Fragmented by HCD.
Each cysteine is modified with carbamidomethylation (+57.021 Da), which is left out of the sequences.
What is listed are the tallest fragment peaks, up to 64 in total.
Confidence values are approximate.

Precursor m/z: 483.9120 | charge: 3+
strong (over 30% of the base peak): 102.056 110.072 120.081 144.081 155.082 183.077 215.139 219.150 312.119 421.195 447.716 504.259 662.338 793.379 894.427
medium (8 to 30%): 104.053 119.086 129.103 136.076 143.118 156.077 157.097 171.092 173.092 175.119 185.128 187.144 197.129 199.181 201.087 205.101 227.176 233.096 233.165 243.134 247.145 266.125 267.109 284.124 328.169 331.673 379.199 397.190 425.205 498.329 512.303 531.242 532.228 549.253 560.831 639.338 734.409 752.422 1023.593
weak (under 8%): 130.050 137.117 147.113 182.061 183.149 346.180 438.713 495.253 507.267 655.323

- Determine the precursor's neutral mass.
  1448.714 Da, i.e. (m/z − 1.00728) × 3.

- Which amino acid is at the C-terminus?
  Histidine [H].

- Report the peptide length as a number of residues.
  12 residues.

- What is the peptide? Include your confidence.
  EAELLTMLQHQH [0.99]

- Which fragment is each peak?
  y1+ 156.077; y3+ 421.195; y4+ 549.253; y5+ 662.338; y5++ 331.673; y6+ 793.379; y6++ 397.190; y7+ 894.427; y7++ 447.716; y8++ 504.259; b2+ 201.087; y2-H2O+ 266.125; y2-NH3+ 267.109; y4-H2O+ 531.242; y4-NH3+ 532.228; y7-H2O++ 438.713; y8-H2O++ 495.253; b2-H2O+ 183.077; b3-H2O+ 312.119; b4-H2O+ 425.205; b6-H2O+ 639.338; a1+ 102.056; a2+ 173.092; LT-CO internal 187.144; LT-H2O internal 197.129; LL-CO internal 199.181; TM-CO internal 205.101; LT internal 215.139; LL internal 227.176; TM internal 233.096; EL internal 243.134; LTM-H2O internal 328.169; LTM internal 346.180; LQHQ internal 507.267; immonium M 104.053; immonium H 110.072

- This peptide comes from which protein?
  High affinity nerve growth factor receptor (NTRK1, P04629), residues 560 to 571.

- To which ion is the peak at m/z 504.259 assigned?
  Assignment for m/z 504.259: y8++, i.e. the last 8 residues (LTMLQHQH), charge 2+.